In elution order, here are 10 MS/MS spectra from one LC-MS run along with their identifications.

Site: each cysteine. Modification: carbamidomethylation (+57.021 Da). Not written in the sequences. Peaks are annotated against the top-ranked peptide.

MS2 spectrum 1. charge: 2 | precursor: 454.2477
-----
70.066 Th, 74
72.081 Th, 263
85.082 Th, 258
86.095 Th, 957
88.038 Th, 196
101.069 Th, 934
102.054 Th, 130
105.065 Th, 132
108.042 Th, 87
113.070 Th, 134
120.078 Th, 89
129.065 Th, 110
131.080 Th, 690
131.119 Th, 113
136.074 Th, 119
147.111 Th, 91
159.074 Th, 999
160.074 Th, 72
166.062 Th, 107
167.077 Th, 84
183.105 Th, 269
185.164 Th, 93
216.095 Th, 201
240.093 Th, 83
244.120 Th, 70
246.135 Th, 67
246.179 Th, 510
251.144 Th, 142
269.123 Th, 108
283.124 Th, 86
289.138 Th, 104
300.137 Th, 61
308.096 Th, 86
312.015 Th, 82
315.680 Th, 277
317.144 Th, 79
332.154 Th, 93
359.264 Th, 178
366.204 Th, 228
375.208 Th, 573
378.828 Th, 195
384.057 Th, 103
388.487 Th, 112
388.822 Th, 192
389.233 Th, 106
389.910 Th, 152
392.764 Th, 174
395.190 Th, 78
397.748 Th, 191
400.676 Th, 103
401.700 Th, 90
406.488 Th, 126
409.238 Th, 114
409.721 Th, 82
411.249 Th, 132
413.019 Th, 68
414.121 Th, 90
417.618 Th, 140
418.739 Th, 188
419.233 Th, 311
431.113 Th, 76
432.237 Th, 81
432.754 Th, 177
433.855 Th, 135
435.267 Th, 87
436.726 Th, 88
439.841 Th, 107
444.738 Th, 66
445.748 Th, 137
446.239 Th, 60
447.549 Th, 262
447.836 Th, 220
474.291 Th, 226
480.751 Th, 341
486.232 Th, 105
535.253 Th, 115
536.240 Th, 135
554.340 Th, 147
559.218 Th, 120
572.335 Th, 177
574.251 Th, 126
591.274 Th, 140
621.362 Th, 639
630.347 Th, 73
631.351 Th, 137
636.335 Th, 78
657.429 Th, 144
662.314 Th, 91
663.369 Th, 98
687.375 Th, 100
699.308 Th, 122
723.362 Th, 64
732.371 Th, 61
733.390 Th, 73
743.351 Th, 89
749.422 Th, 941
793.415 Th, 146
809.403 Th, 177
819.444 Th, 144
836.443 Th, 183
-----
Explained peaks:
y1 +K	147.11
y2 +V	246.18
y3 +L	359.26
y4 +D	474.29
y5 +F	621.36
y6 +Q	749.42
y6^2	375.21
y7 +S	836.44
b2 +AS	159.07
b6	662.31
y6-H2O^2	366.20
y7-H2O^2	409.72
b3-H2O	269.12
a2	131.08
imm V	72.08
imm L/I	86.10
imm D	88.04
imm Q	101.07
imm F	120.08
Match: ASQFDLVK
Reliability: 99%
Next best: none
Molecular formula: C41H66N10O13; Calculated monoisotopic mass: 906.4811 Da; Precursor mass error: -0.3 ppm; Measured neutral mass: 906.481 Da; Residues the ladder does not order: none

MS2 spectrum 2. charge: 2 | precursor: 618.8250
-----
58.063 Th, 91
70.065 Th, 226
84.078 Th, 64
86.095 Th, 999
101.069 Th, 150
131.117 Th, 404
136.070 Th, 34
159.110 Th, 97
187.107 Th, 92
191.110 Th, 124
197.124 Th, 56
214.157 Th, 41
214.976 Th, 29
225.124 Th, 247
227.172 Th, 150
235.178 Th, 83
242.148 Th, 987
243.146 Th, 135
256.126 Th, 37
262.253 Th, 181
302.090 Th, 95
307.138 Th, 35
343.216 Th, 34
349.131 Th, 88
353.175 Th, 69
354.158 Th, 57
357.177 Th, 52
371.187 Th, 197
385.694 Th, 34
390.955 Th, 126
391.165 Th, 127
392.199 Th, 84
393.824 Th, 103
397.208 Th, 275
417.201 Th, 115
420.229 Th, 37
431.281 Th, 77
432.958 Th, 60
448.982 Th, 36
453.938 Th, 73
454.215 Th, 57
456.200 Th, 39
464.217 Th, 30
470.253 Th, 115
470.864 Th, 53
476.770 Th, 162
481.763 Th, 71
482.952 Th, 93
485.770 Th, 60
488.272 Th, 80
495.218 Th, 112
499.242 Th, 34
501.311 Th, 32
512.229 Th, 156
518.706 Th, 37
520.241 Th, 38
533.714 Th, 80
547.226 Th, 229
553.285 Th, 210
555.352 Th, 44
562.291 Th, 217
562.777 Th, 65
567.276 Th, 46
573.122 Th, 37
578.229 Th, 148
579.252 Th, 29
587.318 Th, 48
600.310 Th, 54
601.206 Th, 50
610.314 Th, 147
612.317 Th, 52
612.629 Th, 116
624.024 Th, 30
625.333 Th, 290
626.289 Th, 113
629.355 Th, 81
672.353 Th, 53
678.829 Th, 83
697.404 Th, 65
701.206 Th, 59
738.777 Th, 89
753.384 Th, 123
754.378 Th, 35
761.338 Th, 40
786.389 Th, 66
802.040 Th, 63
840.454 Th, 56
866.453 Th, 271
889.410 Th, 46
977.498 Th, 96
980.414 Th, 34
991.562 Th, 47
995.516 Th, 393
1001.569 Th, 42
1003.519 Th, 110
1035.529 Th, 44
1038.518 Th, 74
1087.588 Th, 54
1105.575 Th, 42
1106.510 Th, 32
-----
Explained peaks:
y3 +YSK	397.21
y4 +D	512.23
y6 +QI	753.38
y7 +L	866.45
y8 +E	995.52
y9^2 +Q	562.29
b2 +LQ	242.15
b3 +E	371.19
b7	840.45
b8 +Y	1003.52
y4-NH3	495.22
y8-H2O	977.50
y9-H2O^2	553.29
b2-NH3	225.12
b3-H2O	353.18
a2	214.16
precursor-NH3^2	610.31
int. QID	357.18
int. QIDY	520.24
imm L/I	86.10
Match: LQELQIDYSK
Reliability: 99%
Next best: none
Molecular formula: C55H89N13O19; Calculated monoisotopic mass: 1235.6398 Da; Precursor mass error: -3.5 ppm; Measured neutral mass: 1235.635 Da; Residues the ladder does not order: Q5-I6, S9-K10

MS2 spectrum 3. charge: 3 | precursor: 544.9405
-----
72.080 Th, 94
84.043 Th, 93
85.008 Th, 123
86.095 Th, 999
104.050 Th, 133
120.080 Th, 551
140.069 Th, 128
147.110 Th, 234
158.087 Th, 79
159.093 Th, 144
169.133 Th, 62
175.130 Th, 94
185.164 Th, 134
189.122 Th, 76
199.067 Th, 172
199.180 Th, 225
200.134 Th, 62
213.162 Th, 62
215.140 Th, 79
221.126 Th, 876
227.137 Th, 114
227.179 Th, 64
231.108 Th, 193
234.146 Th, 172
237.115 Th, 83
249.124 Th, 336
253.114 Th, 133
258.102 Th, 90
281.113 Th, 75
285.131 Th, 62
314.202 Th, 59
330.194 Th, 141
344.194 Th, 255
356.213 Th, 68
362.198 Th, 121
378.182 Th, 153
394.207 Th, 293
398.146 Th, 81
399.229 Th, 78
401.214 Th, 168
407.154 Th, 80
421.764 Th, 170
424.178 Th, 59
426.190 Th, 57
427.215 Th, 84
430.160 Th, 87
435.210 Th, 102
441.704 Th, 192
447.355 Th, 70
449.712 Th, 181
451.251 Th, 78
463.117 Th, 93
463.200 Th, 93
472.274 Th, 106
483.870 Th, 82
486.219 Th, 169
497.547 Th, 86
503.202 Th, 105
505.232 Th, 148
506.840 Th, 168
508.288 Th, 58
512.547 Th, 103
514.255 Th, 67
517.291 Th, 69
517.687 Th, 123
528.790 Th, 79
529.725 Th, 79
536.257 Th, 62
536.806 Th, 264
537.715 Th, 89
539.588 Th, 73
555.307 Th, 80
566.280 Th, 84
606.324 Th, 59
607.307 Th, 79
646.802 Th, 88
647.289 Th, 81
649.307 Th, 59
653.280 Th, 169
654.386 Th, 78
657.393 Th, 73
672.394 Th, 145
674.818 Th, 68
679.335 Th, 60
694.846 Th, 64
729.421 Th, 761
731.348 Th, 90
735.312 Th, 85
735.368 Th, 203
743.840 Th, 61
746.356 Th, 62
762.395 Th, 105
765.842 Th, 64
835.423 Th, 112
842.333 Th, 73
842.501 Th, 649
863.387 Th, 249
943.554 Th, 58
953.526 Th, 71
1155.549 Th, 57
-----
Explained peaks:
y1 +K	147.11
y2 +S	234.15
y5 +ELM	607.31
y7 +GA	735.37
y11^2	646.80
b10	1155.55
b13^2 +LMS	743.84
b9-NH3^2	505.23
imm E-H2O	84.04
imm L/I	86.10
imm M	104.05
Match: LNIHEYQGAELMSK
Reliability: 90%
Next best: none
Molecular formula: C71H113N19O23S; Calculated monoisotopic mass: 1631.7977 Da; Precursor mass error: +1.2 ppm; Measured neutral mass: 1631.800 Da; Residues the ladder does not order: L1-I3, H4-Q7, G8-A9, L11-M12

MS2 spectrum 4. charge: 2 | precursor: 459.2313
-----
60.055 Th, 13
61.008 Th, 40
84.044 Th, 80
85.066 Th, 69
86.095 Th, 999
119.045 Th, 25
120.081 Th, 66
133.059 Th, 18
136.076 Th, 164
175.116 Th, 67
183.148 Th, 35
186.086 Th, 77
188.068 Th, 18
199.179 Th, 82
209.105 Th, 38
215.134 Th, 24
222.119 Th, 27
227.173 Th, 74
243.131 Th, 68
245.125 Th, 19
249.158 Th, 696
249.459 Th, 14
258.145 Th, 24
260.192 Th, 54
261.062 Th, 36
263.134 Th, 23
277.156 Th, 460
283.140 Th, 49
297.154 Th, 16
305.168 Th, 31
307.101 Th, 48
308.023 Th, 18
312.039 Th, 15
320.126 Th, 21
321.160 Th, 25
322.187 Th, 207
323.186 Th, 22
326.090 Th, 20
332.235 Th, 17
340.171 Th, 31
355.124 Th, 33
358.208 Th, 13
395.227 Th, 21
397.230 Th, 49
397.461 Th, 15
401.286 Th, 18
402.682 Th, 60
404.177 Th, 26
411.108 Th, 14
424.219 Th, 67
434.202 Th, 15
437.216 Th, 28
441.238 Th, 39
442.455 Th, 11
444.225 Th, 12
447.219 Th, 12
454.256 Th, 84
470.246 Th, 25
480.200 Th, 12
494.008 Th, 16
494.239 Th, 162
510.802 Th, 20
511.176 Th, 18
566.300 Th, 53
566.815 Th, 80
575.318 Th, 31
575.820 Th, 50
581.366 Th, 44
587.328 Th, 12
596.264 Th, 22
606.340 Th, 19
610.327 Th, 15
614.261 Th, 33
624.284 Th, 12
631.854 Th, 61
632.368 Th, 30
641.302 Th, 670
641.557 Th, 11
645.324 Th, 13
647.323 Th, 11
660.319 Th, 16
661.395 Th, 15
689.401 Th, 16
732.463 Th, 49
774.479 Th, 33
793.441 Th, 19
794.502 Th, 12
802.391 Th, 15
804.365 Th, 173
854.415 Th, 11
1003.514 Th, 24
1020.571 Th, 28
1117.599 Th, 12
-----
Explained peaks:
y1 +R	175.12
y2 +F	322.19
y3 +D	437.22
y4 +G	494.24
y5 +F	641.30
y5^2	321.16
y6 +Y	804.37
y6^2	402.68
b2 +IY	277.16
b3 +F	424.22
b5 +GD	596.26
y5-NH3	624.28
a2	249.16
imm L/I	86.10
imm F	120.08
imm Y	136.08
Match: IYFGDFR
Reliability: 99%
Next best: none
Molecular formula: C45H60N10O11; Calculated monoisotopic mass: 916.4443 Da; Precursor mass error: +4.1 ppm; Measured neutral mass: 916.448 Da; Residues the ladder does not order: none

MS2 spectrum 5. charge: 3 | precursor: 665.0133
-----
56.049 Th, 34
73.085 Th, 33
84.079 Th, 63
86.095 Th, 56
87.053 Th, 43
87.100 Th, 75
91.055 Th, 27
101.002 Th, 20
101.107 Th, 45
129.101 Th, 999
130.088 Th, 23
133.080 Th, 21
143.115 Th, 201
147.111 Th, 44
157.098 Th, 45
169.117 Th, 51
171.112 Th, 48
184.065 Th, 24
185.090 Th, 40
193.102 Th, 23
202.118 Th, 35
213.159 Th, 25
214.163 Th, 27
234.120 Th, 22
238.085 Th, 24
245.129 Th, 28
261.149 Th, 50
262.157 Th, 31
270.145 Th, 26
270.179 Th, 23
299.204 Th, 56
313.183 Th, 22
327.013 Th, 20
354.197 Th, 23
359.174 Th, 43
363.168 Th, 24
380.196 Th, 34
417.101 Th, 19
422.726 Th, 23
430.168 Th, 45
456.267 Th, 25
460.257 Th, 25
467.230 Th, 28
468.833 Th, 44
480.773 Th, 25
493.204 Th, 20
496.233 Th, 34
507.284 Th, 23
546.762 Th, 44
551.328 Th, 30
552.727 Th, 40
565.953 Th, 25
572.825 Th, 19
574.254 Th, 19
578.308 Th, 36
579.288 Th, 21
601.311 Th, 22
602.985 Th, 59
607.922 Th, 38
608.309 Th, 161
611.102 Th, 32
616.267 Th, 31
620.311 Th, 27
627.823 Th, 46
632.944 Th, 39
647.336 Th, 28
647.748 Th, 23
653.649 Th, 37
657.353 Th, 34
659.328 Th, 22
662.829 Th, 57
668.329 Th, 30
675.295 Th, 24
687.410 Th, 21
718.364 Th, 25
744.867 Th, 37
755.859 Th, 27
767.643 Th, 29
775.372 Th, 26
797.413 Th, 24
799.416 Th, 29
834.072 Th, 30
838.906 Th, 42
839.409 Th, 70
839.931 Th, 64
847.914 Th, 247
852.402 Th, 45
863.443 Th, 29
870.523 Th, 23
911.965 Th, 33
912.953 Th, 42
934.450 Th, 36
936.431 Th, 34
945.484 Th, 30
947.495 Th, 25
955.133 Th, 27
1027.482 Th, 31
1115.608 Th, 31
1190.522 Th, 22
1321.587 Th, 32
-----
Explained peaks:
y1 +K	147.11
y2 +N	261.15
y5 +YMI	668.33
y7 +HE	934.45
y12^2	755.86
y14^2 +PS	847.91
y15^2 +K	911.97
b2 +GI	171.11
b3 +K	299.20
b8	799.42
b13^2	744.87
y1-H2O	129.10
y1-NH3	130.09
y14-H2O^2	838.91
y14-NH3^2	839.41
a2	143.12
precursor-NH3^3	659.33
int. KPS	313.18
int. MIN	359.17
int. HEY	430.17
imm K-NH3	84.08
imm L/I	86.10
imm N	87.05
imm K	101.11
Match: GIKPSTTNFLHEYMINK
Reliability: 90%
Next best: none
Molecular formula: C90H141N23O26S; Calculated monoisotopic mass: 1992.0139 Da; Precursor mass error: +2.1 ppm; Measured neutral mass: 1992.018 Da; Residues the ladder does not order: G1-I2, P4-S5, T6-N8, F9-L10, H11-E12, M14-I15

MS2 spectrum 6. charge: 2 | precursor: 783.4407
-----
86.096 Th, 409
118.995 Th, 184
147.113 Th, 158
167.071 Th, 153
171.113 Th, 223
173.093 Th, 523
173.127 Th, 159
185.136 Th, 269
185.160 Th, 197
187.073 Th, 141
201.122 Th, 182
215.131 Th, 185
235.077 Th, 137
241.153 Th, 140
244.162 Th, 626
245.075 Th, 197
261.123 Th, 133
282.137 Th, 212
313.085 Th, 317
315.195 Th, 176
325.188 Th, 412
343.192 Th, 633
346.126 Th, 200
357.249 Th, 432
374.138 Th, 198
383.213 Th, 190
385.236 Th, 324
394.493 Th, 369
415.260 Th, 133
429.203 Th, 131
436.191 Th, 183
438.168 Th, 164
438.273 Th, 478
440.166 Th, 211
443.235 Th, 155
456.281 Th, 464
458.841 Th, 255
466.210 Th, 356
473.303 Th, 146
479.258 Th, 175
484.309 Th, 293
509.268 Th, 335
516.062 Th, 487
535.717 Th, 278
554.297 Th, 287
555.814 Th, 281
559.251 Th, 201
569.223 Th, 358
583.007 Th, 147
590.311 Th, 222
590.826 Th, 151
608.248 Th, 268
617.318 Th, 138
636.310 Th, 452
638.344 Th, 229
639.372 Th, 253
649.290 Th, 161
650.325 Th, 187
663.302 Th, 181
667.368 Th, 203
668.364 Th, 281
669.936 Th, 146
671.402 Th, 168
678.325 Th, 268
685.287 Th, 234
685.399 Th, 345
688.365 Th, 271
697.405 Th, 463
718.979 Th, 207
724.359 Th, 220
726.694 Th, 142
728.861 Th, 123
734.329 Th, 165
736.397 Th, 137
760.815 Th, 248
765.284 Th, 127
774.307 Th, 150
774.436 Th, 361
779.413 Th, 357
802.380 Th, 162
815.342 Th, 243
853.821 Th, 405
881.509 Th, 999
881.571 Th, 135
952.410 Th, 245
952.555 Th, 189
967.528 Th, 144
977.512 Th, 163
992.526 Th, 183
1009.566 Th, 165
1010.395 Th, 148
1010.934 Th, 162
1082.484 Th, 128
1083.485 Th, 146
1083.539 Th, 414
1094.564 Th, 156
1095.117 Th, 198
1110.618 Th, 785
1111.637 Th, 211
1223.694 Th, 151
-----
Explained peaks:
y1 +K	147.11
y2 +P	244.16
y3 +L	357.25
y8	881.51
y9 +Q	1009.57
y10 +T	1110.62
y10^2	555.81
y11 +L	1223.69
y13^2 +LG	697.41
b2 +AT	173.09
b4 +LG	343.19
b5 +L	456.28
b7 +TQ	685.40
b10 +PNA	967.53
y9-NH3	992.53
b4-H2O	325.19
b5-H2O	438.27
b7-H2O	667.37
b7-NH3	668.36
precursor-H2O^2	774.44
imm L/I	86.10
Match: ATLGLTQPNAIELPK
Reliability: 90%
Next best: none
Molecular formula: C70H120N18O22; Calculated monoisotopic mass: 1564.8825 Da; Precursor mass error: -10.0 ppm; Measured neutral mass: 1564.867 Da; Residues the ladder does not order: A1-T2, L3-G4, P8-A10, I11-E12

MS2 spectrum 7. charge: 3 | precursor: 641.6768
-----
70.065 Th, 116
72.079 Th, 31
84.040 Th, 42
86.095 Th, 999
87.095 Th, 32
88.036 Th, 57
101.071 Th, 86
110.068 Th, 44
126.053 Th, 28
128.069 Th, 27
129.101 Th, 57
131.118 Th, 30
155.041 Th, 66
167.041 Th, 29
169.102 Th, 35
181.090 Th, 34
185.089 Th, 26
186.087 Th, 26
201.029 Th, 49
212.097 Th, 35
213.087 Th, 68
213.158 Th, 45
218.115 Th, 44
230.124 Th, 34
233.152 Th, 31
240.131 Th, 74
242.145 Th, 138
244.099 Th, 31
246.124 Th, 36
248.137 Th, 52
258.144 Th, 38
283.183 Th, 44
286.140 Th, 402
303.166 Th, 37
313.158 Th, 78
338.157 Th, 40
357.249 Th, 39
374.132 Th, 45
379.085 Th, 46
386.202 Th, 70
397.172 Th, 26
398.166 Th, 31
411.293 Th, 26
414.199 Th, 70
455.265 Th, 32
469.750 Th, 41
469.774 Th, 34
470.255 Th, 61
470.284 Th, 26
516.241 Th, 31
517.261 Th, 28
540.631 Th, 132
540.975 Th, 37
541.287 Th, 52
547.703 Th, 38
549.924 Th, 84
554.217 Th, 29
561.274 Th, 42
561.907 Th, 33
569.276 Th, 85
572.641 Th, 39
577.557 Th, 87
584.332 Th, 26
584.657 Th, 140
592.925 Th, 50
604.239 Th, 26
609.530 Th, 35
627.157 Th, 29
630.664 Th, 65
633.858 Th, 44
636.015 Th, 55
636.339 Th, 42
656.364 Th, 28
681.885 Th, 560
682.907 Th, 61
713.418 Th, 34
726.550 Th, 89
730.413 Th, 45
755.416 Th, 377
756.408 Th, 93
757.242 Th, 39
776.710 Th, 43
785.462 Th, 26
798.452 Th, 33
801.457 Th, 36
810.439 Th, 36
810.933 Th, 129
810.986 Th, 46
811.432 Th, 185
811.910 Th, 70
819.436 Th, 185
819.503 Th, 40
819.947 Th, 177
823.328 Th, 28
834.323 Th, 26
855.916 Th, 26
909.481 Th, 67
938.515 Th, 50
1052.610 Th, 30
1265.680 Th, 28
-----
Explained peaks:
y4	455.27
y6 +FK	730.41
y7 +A	801.46
y8 +H	938.52
y11 +DVI	1265.68
y12^2 +P	681.89
y13^2 +F	755.42
y14^2 +Q	819.44
b3 +DGI	286.14
b4 +Q	414.20
b5 +F	561.27
y1-H2O	129.10
y14-H2O^2	810.44
y14-NH3^2	810.93
b4-NH3	397.17
a3	258.14
a4	386.20
int. PD	213.09
int. VI	213.16
imm P	70.07
imm V	72.08
imm L/I	86.10
imm Q	101.07
imm H	110.07
y14-NH3^2 isotope	811.43
Match: DGIQFPDVIHAFKPNPK
Reliability: 99%
Next best: none
Molecular formula: C90H135N23O24; Calculated monoisotopic mass: 1922.0050 Da; Precursor mass error: +1.8 ppm; Measured neutral mass: 1922.009 Da; Residues the ladder does not order: D1-I3, D7-I9, F12-K13, P14-K17

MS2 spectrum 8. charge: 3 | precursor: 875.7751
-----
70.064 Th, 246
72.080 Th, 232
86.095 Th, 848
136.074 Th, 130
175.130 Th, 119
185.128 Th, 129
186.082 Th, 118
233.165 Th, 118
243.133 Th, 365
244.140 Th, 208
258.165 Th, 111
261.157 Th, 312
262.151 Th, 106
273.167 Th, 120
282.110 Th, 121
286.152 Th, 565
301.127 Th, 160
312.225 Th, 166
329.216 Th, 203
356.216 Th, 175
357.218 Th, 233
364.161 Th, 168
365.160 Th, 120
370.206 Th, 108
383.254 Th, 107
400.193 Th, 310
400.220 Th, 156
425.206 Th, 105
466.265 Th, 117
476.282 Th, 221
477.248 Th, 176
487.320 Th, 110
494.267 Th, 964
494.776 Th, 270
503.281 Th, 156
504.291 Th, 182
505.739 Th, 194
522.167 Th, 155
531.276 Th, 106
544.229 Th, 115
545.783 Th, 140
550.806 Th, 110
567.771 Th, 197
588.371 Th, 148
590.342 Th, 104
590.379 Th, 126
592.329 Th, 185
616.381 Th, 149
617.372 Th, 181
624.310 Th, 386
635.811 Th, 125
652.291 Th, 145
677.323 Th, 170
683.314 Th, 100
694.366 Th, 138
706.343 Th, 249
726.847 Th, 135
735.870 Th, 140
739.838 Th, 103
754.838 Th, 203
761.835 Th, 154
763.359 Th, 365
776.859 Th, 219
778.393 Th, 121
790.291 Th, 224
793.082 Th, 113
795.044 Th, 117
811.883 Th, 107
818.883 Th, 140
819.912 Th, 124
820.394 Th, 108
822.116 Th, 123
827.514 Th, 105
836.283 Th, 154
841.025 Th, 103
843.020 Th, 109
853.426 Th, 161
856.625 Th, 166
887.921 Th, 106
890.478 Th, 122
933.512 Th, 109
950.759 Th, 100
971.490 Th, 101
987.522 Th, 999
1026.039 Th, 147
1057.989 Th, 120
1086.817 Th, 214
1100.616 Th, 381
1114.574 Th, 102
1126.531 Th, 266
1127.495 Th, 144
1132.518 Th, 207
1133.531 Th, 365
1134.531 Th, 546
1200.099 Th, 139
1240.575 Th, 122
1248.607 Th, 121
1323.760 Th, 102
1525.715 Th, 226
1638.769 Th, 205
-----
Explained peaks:
y3 +CGK	364.16
y4 +L	477.25
y5 +L	590.34
y8 +SNV	890.48
y9 +P	987.52
y9^2	494.27
y10 +I	1100.62
y10^2	550.81
b2 +VW	286.15
b3 +N	400.19
b7	820.39
b8 +L	933.51
b11^2 +ANE	624.31
b13 +YD	1525.72
b13^2	763.36
b14 +I	1638.77
b14^2	819.91
b13-NH3^2	754.84
a2	258.17
imm P	70.06
imm V	72.08
imm L/I	86.10
imm Y	136.07
Match: VWNPVHSLANEYDIPSNVLLCGK
Reliability: 99%
Next best: none
Molecular formula: C118H181N31O35S; Calculated monoisotopic mass: 2624.3057 Da; Precursor mass error: -0.9 ppm; Measured neutral mass: 2624.303 Da; Residues the ladder does not order: V1-W2, P4-S7, A9-E11, Y12-D13, S16-V18, C21-K23

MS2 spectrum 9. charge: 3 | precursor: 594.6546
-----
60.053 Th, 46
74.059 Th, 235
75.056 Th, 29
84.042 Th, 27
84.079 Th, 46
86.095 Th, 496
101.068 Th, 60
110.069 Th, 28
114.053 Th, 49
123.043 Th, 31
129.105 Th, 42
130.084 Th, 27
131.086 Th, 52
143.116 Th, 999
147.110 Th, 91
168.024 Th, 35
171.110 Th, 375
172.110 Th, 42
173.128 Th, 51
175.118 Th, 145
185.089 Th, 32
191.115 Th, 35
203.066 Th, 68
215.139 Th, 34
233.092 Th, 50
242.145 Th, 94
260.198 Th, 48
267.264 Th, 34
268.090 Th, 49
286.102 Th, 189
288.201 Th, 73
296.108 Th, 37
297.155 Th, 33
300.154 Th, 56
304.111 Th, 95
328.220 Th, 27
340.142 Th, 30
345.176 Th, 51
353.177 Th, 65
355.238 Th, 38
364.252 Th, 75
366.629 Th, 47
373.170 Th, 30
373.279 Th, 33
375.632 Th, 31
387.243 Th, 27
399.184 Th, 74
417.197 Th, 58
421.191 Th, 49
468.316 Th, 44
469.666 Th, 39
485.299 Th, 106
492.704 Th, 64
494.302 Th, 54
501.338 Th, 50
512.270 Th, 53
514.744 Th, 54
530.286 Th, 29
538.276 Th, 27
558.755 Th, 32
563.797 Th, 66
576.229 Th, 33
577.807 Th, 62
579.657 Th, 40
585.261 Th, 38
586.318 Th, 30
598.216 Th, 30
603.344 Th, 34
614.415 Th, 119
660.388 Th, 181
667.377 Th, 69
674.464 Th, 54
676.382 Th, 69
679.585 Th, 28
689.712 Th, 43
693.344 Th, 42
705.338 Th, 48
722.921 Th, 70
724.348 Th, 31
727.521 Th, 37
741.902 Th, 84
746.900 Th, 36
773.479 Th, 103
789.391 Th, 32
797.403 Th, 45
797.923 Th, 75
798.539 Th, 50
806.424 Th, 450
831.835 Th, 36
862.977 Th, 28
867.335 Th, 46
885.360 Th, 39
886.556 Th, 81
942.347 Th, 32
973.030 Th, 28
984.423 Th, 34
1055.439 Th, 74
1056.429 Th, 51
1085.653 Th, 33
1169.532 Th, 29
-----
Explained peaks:
y1 +K	147.11
y1^2	74.06
y2 +I	260.20
y3 +L	373.28
y4 +Q	501.34
y5 +I	614.42
y6 +L	727.52
y6^2	364.25
y7 +A	798.54
y10 +ATD	1085.65
y12^2 +EH	676.38
y13^2 +M	741.90
y14^2 +E	806.42
y15^2 +I	862.98
b2 +GI	171.11
b3 +E	300.15
b9	984.42
b9^2	492.70
b10 +A	1055.44
b13^2 +LIQ	705.34
y11-NH3^2	603.34
y12-H2O^2	667.38
y14-NH3^2	797.92
b6-H2O^2	340.14
a2	143.12
int. LIQL	468.32
imm K-NH3	84.08
imm L/I	86.10
imm H	110.07
Match: GIEMEHATDALIQLIK
Reliability: 99%
Next best: none
Molecular formula: C78H132N20O25S; Calculated monoisotopic mass: 1780.9393 Da; Precursor mass error: +1.5 ppm; Measured neutral mass: 1780.942 Da; Residues the ladder does not order: E5-H6, A7-D9

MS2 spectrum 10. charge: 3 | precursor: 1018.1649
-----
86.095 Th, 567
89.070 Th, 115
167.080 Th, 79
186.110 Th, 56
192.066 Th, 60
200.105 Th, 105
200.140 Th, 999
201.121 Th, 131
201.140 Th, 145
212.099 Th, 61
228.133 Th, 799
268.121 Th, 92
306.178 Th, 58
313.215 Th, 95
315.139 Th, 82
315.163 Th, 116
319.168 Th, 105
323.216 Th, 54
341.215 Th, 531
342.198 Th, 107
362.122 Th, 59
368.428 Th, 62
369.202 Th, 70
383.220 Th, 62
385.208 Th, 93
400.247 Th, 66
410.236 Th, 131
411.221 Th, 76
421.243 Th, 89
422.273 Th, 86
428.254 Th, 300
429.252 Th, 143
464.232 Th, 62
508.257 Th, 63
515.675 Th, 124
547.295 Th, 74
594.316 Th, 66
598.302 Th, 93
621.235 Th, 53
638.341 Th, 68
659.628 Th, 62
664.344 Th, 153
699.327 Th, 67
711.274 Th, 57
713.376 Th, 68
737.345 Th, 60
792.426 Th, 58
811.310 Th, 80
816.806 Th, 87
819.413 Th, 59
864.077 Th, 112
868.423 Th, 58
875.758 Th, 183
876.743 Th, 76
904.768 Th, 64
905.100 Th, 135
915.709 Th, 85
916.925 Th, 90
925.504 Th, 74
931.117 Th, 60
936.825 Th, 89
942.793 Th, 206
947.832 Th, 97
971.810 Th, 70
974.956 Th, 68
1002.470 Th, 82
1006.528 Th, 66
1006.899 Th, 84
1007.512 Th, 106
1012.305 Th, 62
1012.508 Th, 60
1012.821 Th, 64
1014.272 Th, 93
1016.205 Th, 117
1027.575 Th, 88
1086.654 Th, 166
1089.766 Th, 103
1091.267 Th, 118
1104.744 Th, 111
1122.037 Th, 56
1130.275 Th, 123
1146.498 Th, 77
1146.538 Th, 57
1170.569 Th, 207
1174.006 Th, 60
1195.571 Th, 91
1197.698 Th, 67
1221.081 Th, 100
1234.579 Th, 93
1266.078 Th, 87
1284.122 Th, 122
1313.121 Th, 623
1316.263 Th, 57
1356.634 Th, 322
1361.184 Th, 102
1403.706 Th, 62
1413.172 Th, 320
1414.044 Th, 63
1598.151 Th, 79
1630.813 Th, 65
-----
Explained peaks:
y6	664.34
y10	1195.57
y10^2	598.30
y12^2 +YD	737.35
y16^2	974.96
y18^2 +FF	1122.04
y19^2 +P	1170.57
y20^2 +T	1221.08
y22^2 +PS	1313.12
y23^2 +S	1356.63
y24^2 +L	1413.17
b2 +NI	228.13
b3 +L	341.22
b4 +S	428.25
b7 +PST	713.38
b4-H2O	410.24
b4-NH3	411.22
b6-H2O	594.32
b8-H2O	792.43
a2	200.14
precursor-NH3^3	1012.51
int. LS	201.12
int. LSPS	385.21
imm L/I	86.10
Match: NILSPSTPFFFNTLYDPYRDGADFVR
Reliability: 90%
Next best: none
Molecular formula: C143H202N34O41; Calculated monoisotopic mass: 3051.4767 Da; Precursor mass error: -1.2 ppm; Measured neutral mass: 3051.473 Da; Residues the ladder does not order: N1-I2, P5-S6, F11-L14, Y15-D16, P17-D20, G21-R26

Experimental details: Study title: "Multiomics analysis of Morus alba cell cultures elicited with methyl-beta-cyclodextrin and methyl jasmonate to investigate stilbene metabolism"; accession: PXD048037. This one is from Morus alba. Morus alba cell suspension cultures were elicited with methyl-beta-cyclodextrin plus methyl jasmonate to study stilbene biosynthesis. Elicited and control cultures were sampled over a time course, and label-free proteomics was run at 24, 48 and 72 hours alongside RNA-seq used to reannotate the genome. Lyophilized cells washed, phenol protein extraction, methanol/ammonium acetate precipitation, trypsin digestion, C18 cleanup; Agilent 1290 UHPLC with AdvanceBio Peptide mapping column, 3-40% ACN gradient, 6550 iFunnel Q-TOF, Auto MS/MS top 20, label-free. Recorded for this sample: material: suspension culture cells; extract: total protein, phenol extraction, tryptic digest; time: 72 h. Protein cleavage by trypsin. MS/MS on 6550 iFunnel Q-TOF LC/MS, fragmentation by CID.